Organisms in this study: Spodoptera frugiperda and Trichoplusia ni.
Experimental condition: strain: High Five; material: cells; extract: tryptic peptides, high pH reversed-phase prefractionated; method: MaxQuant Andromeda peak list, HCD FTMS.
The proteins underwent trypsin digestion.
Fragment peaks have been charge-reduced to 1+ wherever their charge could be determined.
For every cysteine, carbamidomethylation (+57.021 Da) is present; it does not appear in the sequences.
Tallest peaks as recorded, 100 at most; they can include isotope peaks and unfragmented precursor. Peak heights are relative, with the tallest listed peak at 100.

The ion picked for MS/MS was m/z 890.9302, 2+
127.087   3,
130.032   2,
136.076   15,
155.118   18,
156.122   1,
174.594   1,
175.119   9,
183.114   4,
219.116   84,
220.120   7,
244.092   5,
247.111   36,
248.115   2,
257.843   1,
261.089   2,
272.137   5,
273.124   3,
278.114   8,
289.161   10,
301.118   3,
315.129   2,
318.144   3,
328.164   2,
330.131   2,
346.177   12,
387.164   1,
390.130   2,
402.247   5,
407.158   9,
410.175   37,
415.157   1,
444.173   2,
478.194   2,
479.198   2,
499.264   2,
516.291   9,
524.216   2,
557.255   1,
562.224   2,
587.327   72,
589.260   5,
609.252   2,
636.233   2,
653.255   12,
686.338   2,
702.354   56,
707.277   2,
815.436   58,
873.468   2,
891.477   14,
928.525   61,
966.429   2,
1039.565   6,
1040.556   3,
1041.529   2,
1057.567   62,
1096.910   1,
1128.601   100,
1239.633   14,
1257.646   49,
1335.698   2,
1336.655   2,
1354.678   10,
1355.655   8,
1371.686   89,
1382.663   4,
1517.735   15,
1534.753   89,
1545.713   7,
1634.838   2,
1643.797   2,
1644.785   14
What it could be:
1. M(+15.99)VYNEAELLDANINR | 0.99
Modifications: oxidation on M1 | Calculated mass: 1779.8461 Da | Bond coverage: 13 of 14 | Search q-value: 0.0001 | Protein match: Neutral ceramidase (LOC113497718, A0A7E5VXZ3) | Protein positions: 161-175 | Organism: Trichoplusia ni
Assignments: immonium Y 136.08, y1 175.12, b2-CH4SO 183.11, a2 219.12, a2 iso1 220.12, int. NE 244.09, b2 247.11, b2 iso1 248.12, y2-NH3 272.14, int. YN 278.11, y2 289.16, int. NEA 315.13, int. EAE 330.13, b3-CH4SO 346.18, y3 402.25, int. YNE 407.16, b3 410.18, int. NEAE 444.17, int. YNEA 478.19, y4-NH3 499.26, y4 516.29, b4 524.22, y5 587.33, b5-CH4SO 589.26, b5-NH3 636.23, b5 653.26, y12^2 686.34, y6 702.35, b6-NH3 707.28, y7 815.44, y8 928.53, b8 966.43, y9-H2O 1039.57, y9 1057.57, y10 1128.60, y11-H2O 1239.63, y11 1257.65, y12-NH3 1354.68, y12 1371.69, y13-NH3 1517.74, y13 1534.75